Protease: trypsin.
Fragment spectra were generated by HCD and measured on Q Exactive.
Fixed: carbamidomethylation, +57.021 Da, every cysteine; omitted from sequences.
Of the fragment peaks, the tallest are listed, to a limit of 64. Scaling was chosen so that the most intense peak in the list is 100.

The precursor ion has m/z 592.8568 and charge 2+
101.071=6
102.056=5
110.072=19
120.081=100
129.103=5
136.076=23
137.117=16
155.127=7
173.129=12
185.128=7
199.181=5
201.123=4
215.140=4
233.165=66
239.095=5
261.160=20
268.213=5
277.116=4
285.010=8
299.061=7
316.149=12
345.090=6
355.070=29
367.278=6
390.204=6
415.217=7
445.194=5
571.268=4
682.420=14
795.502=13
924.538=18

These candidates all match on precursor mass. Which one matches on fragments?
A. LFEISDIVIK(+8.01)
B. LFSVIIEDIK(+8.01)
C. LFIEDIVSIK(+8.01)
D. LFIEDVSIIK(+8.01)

Choose A, LFEISDIVIK(+8.01). The counts of b and y ions that match are 8 for A, 4 for B, 5 for C and 5 for D.

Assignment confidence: confident
Ion assignments: {"imm. E": 102.056, "imm. F": 120.081, "y1-H2O": 137.117, "y1": 155.127, "int IS-CO": 173.129, "int IS": 201.123, "a2": 233.165, "b2": 261.160, "y2": 268.213, "int FE": 277.116, "int ISD": 316.149, "y3": 367.278, "b3": 390.204, "int SDIV": 415.217, "int EISD": 445.194, "y6": 682.420, "y7": 795.502, "y8": 924.538}